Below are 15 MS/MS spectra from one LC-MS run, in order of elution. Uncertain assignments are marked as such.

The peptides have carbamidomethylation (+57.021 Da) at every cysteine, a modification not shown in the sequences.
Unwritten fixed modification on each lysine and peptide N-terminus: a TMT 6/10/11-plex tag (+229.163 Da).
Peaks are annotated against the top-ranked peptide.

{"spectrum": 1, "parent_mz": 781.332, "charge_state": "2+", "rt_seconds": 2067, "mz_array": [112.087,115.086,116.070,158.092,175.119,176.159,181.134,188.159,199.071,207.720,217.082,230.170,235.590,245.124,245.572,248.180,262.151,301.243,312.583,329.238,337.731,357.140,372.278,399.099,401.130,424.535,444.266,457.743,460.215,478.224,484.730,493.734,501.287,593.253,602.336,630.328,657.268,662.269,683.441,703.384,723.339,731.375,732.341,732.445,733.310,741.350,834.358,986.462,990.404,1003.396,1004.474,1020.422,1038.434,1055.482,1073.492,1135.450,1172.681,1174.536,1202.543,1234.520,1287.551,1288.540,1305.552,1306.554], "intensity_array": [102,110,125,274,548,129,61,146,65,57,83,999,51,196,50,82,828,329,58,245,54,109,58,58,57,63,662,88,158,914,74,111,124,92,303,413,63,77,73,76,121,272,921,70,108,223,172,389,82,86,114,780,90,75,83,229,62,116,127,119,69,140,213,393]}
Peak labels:
y1: 175.119
y2: 262.151
y4: 478.224
y5: 593.253
b1: 329.238
b2: 444.266
b3: 501.287
b4: 630.328
b5: 731.375
y1-NH3: 158.092
y2-NH3: 245.124
y4-H2O: 460.215
y6-H3PO4: 662.269
y7-H3PO4: 733.310
y8-H3PO4: 834.358
y10-H3PO4: 1020.422
y11-H3PO4: 1135.450
b8-H3PO4: 986.462
b9-H3PO4: 1073.492
b10-H3PO4: 1202.543
a1: 301.243
a4: 602.336
a5: 703.384
parent-H3PO4++: 732.341
int(SE-H2O): 199.071
int(SE): 217.082
R-NH3 immonium: 112.087
whole tag: 230.170
Sequence: VDGETAS[Phospho]DSESR, 98%
Formula: C55[13C]4H98N16[15N]O30P; Calculated monoisotopic mass: 1560.6508 Da; Explained intensity: 72%; Protein: Phosphatidate cytidylyltransferase 2 (CDS2, O95674); Organism: Homo sapiens

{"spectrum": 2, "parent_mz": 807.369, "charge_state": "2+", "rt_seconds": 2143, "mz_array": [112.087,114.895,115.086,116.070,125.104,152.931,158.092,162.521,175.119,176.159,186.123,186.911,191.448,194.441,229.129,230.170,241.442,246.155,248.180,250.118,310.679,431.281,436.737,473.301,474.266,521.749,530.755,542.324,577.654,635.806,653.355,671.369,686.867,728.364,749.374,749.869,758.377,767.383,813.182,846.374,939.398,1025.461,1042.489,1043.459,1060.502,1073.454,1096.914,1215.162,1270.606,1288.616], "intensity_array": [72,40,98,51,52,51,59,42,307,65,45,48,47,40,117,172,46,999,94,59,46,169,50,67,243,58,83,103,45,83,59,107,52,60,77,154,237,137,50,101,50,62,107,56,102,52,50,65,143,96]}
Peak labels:
y1: 175.119
y2: 246.155
y4: 474.266
y7: 846.374
b2: 473.301
y1-NH3: 158.092
y2-NH3: 229.129
y9-H3PO4: 1043.459
b3-H3PO4: 542.324
b7-H3PO4: 1042.489
b7-H3PO4++: 521.749
b9-H3PO4: 1270.606
b9-H3PO4++: 635.806
parent-H3PO4++: 758.377
R-NH3 immonium: 112.087
whole tag: 230.170
Sequence: SRS[Phospho]QPCDLDAR, 98%
Formula: C58[13C]4H106N20[15N]O25PS; Calculated monoisotopic mass: 1612.7232 Da; Explained intensity: 55%; Protein: Protein FAM53C (FAM53C, Q9NYF3); Organism: Homo sapiens

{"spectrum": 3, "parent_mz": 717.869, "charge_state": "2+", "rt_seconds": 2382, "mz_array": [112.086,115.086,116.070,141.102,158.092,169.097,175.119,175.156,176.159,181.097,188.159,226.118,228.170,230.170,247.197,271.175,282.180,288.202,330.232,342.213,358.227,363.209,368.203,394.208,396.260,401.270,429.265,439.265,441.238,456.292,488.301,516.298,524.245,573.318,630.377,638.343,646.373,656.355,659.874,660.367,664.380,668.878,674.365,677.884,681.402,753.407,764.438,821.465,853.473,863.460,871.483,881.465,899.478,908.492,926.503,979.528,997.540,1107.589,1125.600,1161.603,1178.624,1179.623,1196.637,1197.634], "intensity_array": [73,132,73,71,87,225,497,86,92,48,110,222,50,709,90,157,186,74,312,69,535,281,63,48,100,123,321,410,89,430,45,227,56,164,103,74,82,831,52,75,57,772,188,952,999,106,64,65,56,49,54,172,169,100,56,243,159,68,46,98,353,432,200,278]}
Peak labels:
y1: 175.119
y2: 288.202
y4: 456.292
y6: 681.402
b1: 358.227
b2: 429.265
b3: 516.298
b4: 573.318
y1-NH3: 158.092
y2-NH3: 271.175
y3-NH3: 342.213
y4-NH3: 439.265
y6-NH3: 664.380
y7-H3PO4: 764.438
y8-H3PO4: 821.465
y9-H3PO4: 908.492
y10-H3PO4: 979.528
b5-H3PO4: 656.355
b6-H3PO4: 753.407
b7-H3PO4: 881.465
a1: 330.232
a2: 401.270
a3: 488.301
parent-H3PO4++: 668.878
int(PA-CO): 141.102
int(PA): 169.097
int(PQ): 226.118
int(PAL): 282.180
int(PQPA): 394.208
R-NH3 immonium: 112.086
whole tag: 230.170
Sequence: QASGT[Phospho]PQPALR, 99%
Formula: C55[13C]4H101N17[15N]O21P; Calculated monoisotopic mass: 1433.7231 Da; Explained intensity: 64%; Protein: Pleckstrin homology-like domain family B member 2 (PHLDB2, Q86SQ0); Organism: Homo sapiens

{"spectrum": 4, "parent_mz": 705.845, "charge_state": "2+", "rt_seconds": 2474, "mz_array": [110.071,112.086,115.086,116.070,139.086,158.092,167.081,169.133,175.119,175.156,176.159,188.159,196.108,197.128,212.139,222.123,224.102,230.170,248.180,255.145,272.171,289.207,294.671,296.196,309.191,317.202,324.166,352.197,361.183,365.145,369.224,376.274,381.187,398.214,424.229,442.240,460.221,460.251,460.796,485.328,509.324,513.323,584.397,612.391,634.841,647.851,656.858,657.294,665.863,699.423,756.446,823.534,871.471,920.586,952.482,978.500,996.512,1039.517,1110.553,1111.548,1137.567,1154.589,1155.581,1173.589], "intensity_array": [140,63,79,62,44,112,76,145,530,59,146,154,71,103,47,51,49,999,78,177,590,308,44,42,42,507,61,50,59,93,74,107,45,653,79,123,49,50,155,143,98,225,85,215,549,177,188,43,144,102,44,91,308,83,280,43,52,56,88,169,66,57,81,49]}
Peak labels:
y1: 175.119
y2: 272.171
b1: 317.202
b3: 513.323
b4: 612.391
b5: 699.423
b6: 756.446
b7: 871.471
y1-NH3: 158.092
y2-NH3: 255.145
y4-H3PO4: 442.240
y10-H3PO4: 996.512
a1: 289.207
a3: 485.328
a4: 584.397
parent-H3PO4++: 656.858
int(PVV): 296.196
R-NH3 immonium: 112.086
whole tag: 230.170
Sequence: SPVVSGDTS[Phospho]PR, 95%
Formula: C53[13C]4H97N15[15N]O23P; Calculated monoisotopic mass: 1409.6755 Da; Explained intensity: 49%; Protein: Microtubule-associated protein tau (MAPT, P10636); Organism: Homo sapiens

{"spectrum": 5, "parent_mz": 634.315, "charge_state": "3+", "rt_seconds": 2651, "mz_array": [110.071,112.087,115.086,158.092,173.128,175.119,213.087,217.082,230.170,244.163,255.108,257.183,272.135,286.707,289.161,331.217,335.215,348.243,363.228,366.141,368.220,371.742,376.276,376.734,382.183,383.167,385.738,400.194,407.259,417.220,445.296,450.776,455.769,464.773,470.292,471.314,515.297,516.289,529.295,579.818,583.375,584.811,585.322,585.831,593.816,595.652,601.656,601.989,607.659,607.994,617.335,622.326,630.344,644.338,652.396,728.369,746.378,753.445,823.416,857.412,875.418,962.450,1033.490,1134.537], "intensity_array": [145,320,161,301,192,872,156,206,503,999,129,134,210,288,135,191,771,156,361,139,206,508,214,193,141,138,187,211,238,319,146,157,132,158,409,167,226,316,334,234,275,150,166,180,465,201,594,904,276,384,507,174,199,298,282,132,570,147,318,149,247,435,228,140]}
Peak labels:
y1: 175.119
y2: 289.161
y3: 417.220
y4: 516.289
y5: 617.335
y6: 746.378
y7: 875.418
y8: 962.450
y9: 1033.490
y10: 1134.537
b1: 331.217
b2++: 244.163
y1-NH3: 158.092
y2-NH3: 272.135
y3-NH3: 400.194
y6-H2O: 728.369
y7-H2O: 857.412
b2-NH3: 470.292
b3-NH3: 583.375
b4-H3PO4++: 335.215
b5-H3PO4++: 385.738
b7-H3PO4++: 464.773
b8-H3PO4++: 529.295
b9-H3PO4++: 593.816
b10-H3PO4++: 644.338
parent-H3PO4+++: 601.656
int(SE): 217.082
R-NH3 immonium: 112.087
whole tag: 230.170
parent-H3PO4+++ M+1: 601.989
Sequence: TRLS[Phospho]TASEETVQNR, 99%
Formula: C71[13C]4H131N23[15N]O31P; Calculated monoisotopic mass: 1899.9254 Da; Explained intensity: 62%; Protein: WD repeat-containing protein 62 (WDR62, O43379); Organism: Homo sapiens

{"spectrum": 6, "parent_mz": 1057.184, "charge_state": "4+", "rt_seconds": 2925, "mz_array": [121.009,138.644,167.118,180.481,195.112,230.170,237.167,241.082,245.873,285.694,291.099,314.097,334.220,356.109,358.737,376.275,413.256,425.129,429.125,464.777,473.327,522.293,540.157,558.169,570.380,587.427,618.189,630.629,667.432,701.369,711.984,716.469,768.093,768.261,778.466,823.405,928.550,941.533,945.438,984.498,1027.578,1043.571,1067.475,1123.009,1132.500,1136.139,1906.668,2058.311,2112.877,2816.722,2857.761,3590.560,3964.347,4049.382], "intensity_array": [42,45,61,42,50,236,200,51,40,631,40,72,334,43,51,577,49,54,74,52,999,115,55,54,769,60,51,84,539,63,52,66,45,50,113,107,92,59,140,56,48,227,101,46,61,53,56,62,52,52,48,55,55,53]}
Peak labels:
y1: 376.275
y2: 473.327
y2++: 237.167
y3: 570.380
y3++: 285.694
y4: 667.432
y4++: 334.220
b1: 587.427
b2: 716.469
b2++: 358.737
b4: 928.550
b4++: 464.777
b5: 1043.571
b5++: 522.293
b8++: 701.369
b10++: 823.405
b12++: 945.438
b12+++: 630.629
b14++: 1067.475
b14+++: 711.984
y5-H2O: 778.466
int(PP-CO): 167.118
int(PP): 195.112
whole tag: 230.170
Sequence: KEPDDSRDEDEDEDES[Phospho]S[Phospho]EEDSEDEEPPPK, 40%; or KEPDDSRDEDEDEDESS[Phospho]EEDS[Phospho]EDEEPPPK, 25%; or KEPDDSRDEDEDEDES[Phospho]SEEDS[Phospho]EDEEPPPK, 25%
The site of the modification is ambiguous.
Protein: Heterochromatin protein 1-binding protein 3 (HP1BP3, Q5SSJ5); Organism: Homo sapiens

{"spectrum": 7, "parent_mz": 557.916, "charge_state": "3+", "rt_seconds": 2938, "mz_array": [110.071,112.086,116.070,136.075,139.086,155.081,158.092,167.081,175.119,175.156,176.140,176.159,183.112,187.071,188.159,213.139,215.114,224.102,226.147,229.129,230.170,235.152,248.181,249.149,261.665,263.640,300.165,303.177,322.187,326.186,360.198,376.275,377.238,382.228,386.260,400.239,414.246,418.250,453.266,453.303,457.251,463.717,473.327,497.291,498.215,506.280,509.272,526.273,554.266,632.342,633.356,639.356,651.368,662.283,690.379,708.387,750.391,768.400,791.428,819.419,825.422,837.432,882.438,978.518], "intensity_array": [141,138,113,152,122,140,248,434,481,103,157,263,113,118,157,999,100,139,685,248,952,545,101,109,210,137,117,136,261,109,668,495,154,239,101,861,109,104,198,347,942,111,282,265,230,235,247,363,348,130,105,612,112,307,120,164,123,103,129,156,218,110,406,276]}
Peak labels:
y1: 175.119
y3: 303.177
y4: 360.198
y5: 457.251
y5++: 229.129
b2: 498.215
y1-NH3: 158.092
y2-NH3: 215.114
y6-H3PO4: 526.273
y6-H3PO4++: 263.640
y7-H3PO4: 639.356
y8-H3PO4: 768.400
y9-H3PO4: 825.422
y10-H3PO4: 882.438
b2-H3PO4: 400.239
b3-H3PO4: 497.291
b5-H3PO4: 651.368
b6-H3PO4: 708.387
b7-H3PO4: 837.432
R-NH3 immonium: 112.086
whole tag: 230.170
Sequence: TS[Phospho]PPGGELS[Phospho]PGAGR, 75%; or T[Phospho]SPPGGELS[Phospho]PGAGR, 25%
The site of the modification is ambiguous.
Protein: Forkhead box protein C2 (FOXC2, Q99958); Organism: Homo sapiens

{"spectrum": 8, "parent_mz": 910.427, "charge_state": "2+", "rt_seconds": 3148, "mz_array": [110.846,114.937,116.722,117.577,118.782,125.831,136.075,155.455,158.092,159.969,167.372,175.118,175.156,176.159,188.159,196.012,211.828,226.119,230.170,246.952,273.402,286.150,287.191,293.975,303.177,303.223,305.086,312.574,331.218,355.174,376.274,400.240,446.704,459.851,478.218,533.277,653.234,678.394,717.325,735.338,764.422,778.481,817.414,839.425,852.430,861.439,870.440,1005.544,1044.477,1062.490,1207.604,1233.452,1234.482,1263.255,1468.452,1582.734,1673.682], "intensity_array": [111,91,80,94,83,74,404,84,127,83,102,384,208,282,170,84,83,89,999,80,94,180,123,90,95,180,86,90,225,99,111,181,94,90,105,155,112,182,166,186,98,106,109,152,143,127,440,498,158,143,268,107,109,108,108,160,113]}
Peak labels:
y1: 175.118
y2: 303.177
y5: 678.394
y8: 1005.544
y10: 1207.604
b1: 331.218
y1-NH3: 158.092
y2-NH3: 286.150
b2-H3PO4: 400.240
b5-H3PO4: 717.325
b8-H3PO4: 1044.477
a1: 303.223
parent-H3PO4++: 861.439
Y immonium: 136.075
whole tag: 230.170
Sequence: TS[Phospho]DSDQQAYLVQR, 50%; or TSDS[Phospho]DQQAYLVQR, 50%
The site of the modification is ambiguous.
Protein: Optineurin (OPTN, Q96CV9); Organism: Homo sapiens

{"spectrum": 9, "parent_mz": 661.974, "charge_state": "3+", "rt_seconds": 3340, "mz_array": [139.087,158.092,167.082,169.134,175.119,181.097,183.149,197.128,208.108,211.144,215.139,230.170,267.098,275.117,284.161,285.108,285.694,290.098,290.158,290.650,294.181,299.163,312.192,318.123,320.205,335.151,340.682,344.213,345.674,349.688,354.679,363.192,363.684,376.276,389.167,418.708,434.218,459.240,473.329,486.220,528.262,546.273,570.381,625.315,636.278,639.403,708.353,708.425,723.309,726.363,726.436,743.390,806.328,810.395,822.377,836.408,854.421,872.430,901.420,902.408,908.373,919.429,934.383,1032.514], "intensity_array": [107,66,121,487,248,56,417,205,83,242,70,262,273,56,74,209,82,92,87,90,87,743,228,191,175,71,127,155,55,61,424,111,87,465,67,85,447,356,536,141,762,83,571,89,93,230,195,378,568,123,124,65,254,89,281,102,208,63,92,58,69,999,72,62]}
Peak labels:
y1: 175.119
y2: 335.151
y3: 434.218
y5: 636.278
y6: 723.309
y7: 822.377
y8: 919.429
y9: 1032.514
b1: 344.213
b2: 459.240
y1-NH3: 158.092
y2-NH3: 318.123
y8-H2O: 901.420
y8-NH3: 902.408
b3-H3PO4: 528.262
b4-H3PO4: 625.315
b5-H3PO4: 726.363
b5-H2O: 806.328
b6-H3PO4: 854.421
b6-H2O: 934.383
int(PVS): 284.161
int(SSD): 290.098
int(VSSD): 389.167
int(PVSSD): 486.220
whole tag: 230.170
Sequence: NDS[Phospho]PTQIPVSSDVCR, 90%; or NDSPT[Phospho]QIPVSSDVCR, 5%
The site of the modification is ambiguous.
Formula: C75[13C]4H132N22[15N]O32PS; Calculated monoisotopic mass: 1982.8972 Da; Explained intensity: 43%; Protein: TBC1 domain family member 15 (TBC1D15, Q8TC07); Organism: Homo sapiens

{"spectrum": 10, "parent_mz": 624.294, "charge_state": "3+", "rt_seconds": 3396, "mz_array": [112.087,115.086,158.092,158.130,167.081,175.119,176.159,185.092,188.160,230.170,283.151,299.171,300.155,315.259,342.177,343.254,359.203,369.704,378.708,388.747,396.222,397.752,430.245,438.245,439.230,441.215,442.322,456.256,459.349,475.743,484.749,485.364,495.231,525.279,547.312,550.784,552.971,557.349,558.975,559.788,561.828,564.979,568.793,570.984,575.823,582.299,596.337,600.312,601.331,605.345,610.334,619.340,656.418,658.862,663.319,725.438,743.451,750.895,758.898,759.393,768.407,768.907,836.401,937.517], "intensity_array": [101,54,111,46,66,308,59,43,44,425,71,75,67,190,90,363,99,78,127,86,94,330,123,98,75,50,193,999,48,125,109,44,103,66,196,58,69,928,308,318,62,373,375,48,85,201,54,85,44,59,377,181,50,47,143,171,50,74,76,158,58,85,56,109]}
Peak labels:
y1: 175.119
y3: 359.203
y4: 456.256
b1: 343.254
b2: 442.322
b3: 557.349
b4: 656.418
y1-NH3: 158.092
y3-NH3: 342.177
y4-H2O: 438.245
y4-NH3: 439.230
y5-H3PO4: 525.279
y6-H3PO4: 582.299
y7-H3PO4++: 369.704
y9-H3PO4++: 475.743
b5-H3PO4: 725.438
b7-H3PO4: 937.517
b8-H3PO4++: 547.312
b9-H3PO4++: 575.823
a1: 315.259
int(PS-H2O): 167.081
int(PS): 185.092
R-NH3 immonium: 112.087
whole tag: 230.170
Sequence: LVDVS[Phospho]PDRGS[Phospho]PPSR, 99%
Formula: C70[13C]4H126N21[15N]O30P2; Calculated monoisotopic mass: 1869.8590 Da; Explained intensity: 52%; Protein: G2 and S phase-expressed protein 1 (GTSE1, Q9NYZ3); Organism: Homo sapiens

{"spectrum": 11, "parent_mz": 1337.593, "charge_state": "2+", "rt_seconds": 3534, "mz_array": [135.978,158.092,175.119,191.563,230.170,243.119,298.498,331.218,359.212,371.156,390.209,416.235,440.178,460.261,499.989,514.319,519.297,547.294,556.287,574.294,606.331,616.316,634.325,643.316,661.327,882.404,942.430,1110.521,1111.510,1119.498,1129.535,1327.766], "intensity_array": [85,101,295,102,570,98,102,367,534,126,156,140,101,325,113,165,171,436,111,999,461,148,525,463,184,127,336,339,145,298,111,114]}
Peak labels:
y1: 175.119
y3: 390.209
y5: 574.294
b1: 359.212
b2: 460.261
b3: 547.294
b4: 634.325
b9: 1119.498
y1-NH3: 158.092
y5-H2O: 556.287
y6-H3PO4: 643.316
y9-H3PO4: 942.430
y11-H3PO4: 1110.521
b4-H2O: 616.316
a1: 331.218
a3: 519.297
a4: 606.331
int(PGTD): 371.156
whole tag: 230.170
Sequence: ETSSPGTDDVFTPAPSDS[Phospho]PSSQR, 85%; or ETSSPGTDDVFTPAPS[Phospho]DSPSSQR, 10%
The site of the modification is ambiguous.
Formula: C105[13C]4H170N28[15N]O47P; Calculated monoisotopic mass: 2673.1646 Da; Explained intensity: 81%; Protein: Sodium/hydrogen exchanger 1 (SLC9A1, P19634); Organism: Homo sapiens

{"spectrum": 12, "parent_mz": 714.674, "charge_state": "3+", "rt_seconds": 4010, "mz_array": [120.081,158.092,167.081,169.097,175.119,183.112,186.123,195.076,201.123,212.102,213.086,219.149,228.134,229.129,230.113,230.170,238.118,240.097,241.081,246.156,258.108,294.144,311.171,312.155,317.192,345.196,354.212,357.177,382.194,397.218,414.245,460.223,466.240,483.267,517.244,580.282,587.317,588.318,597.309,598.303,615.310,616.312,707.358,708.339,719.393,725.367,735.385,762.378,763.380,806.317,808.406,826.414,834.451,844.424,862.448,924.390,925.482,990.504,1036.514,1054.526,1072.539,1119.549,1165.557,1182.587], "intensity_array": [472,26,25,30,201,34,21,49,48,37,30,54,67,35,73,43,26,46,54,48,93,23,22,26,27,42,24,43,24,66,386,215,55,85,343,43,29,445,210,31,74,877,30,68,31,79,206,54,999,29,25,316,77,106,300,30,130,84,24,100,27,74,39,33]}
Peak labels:
y1: 175.119
y2: 246.156
y3: 317.192
y4: 414.245
y8: 924.390
b1: 345.196
b2: 460.223
b3: 517.244
b4: 616.312
b5: 763.380
b6: 862.448
b7: 990.504
b8: 1119.549
y1-NH3: 158.092
y2-NH3: 229.129
y4-NH3: 397.218
y5-H3PO4: 483.267
y6-H3PO4: 597.309
y7-H3PO4: 725.367
y7-NH3: 806.317
y8-H3PO4: 826.414
y9-H3PO4: 925.482
y10-H3PO4: 1054.526
y11-H3PO4: 1182.587
b4-H2O: 598.303
a4: 588.318
a5: 735.385
a6: 834.451
int(PA): 169.097
int(VT-H2O): 183.112
int(VT): 201.123
int(TQ-H2O): 212.102
int(VQ): 228.134
int(TQ): 230.113
int(QE-H2O): 240.097
int(QE): 258.108
int(VQE): 357.177
F immonium: 120.081
whole tag: 230.170
Sequence: DDGVFVQEVTQNS[Phospho]PAAR, 99%
Formula: C85[13C]4H142N24[15N]O34P; Calculated monoisotopic mass: 2140.9993 Da; Explained intensity: 87%; Protein: Neuroblast differentiation-associated protein AHNAK (AHNAK, Q09666); Organism: Homo sapiens

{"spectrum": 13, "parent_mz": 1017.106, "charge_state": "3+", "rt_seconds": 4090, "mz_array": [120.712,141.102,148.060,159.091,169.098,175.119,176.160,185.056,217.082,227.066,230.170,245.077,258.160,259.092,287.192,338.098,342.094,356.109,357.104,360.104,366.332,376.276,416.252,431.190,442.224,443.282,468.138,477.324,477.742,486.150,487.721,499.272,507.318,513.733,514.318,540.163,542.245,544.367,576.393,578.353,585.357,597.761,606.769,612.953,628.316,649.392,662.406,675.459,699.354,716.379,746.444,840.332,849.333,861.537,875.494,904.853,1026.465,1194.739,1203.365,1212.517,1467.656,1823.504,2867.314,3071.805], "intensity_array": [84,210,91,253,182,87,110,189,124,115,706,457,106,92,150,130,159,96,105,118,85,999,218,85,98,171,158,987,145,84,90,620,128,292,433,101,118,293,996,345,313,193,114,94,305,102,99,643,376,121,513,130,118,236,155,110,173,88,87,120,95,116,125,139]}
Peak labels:
y1: 376.276
y2: 477.324
y3: 576.393
y4: 675.459
y5: 861.537
b1: 287.192
b3: 499.272
b4: 628.316
b5: 699.354
b8-CH4SO: 1026.465
b10-CH4SO: 1212.517
int(DDE-H2O): 342.094
int(DDE): 360.104
W immonium: 159.091
whole tag: 230.170
Sequence: GPDEAM[Oxidation]EDGEEGS[Phospho]DDEAEWVVTK, 90%
Formula: C118[13C]8H192N27[15N]2O54PS; Calculated monoisotopic mass: 3048.2837 Da; Explained intensity: 47%; Protein: EH domain-containing protein 2 (EHD2, Q9NZN4); Organism: Homo sapiens

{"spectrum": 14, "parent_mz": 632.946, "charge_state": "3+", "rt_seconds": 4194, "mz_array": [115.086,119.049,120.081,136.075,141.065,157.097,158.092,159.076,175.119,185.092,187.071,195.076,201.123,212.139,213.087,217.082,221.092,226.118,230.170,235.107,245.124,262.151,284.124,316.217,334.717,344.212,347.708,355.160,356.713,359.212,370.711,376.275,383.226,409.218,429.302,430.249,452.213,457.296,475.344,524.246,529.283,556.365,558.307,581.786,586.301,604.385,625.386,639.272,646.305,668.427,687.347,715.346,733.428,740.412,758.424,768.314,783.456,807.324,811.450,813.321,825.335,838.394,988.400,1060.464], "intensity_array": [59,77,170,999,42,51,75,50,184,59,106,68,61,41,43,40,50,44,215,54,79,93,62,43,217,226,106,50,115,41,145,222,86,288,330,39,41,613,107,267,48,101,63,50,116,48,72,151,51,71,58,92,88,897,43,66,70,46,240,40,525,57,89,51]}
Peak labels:
y1: 175.119
y2: 262.151
y3: 409.218
y4: 524.246
y5: 639.272
y6: 768.314
y7: 825.335
y8: 988.400
b2: 344.212
b3: 457.296
b4: 556.365
b6: 838.394
y1-NH3: 158.092
y2-NH3: 245.124
y7-H2O: 807.324
b5-H3PO4: 625.386
b6-H3PO4: 740.412
b7-H3PO4: 811.450
a2: 316.217
a3: 429.302
int(DA-CO): 159.076
int(DA): 187.071
int(YG): 221.092
int(AY): 235.107
F immonium: 120.081
Y immonium: 136.075
whole tag: 230.170
Sequence: GGLVS[Phospho]DAYGEDDFSR, 99%
Formula: C75[13C]4H119N19[15N]O32P; Calculated monoisotopic mass: 1895.8141 Da; Explained intensity: 69%; Protein: SAP30-binding protein (SAP30BP, Q9UHR5); Organism: Homo sapiens

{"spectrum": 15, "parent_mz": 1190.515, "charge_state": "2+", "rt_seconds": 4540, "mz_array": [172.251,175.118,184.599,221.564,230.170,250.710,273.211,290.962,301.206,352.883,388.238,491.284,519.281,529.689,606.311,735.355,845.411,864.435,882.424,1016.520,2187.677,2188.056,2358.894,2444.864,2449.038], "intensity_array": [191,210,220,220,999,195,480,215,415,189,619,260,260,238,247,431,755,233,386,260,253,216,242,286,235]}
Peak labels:
y1: 175.118
y7: 845.411
b1: 301.206
b2: 388.238
b3: 519.281
b4: 606.311
b5: 735.355
b6: 882.424
a1: 273.211
a3: 491.284
whole tag: 230.170
Sequence: ASMSEFLES[Phospho]EDGEVEQQR, 90%
Formula: C92[13C]4H152N24[15N]O41PS; Calculated monoisotopic mass: 2379.0140 Da; Explained intensity: 61%; Protein: Polycomb protein SUZ12 (SUZ12, Q15022); Organism: Homo sapiens

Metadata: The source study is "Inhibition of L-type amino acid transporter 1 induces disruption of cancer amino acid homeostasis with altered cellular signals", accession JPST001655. Organism of origin: Homo sapiens. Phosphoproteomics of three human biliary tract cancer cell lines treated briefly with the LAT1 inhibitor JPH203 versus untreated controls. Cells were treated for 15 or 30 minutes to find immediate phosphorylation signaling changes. Recorded for this sample: material: biliary tract cancer cells; strain: KKU-100; time: 30 min; extract: Fe(III)-IMAC phosphopeptide enrichment. The digest was prepared with trypsin. The measurements were made on Q Exactive.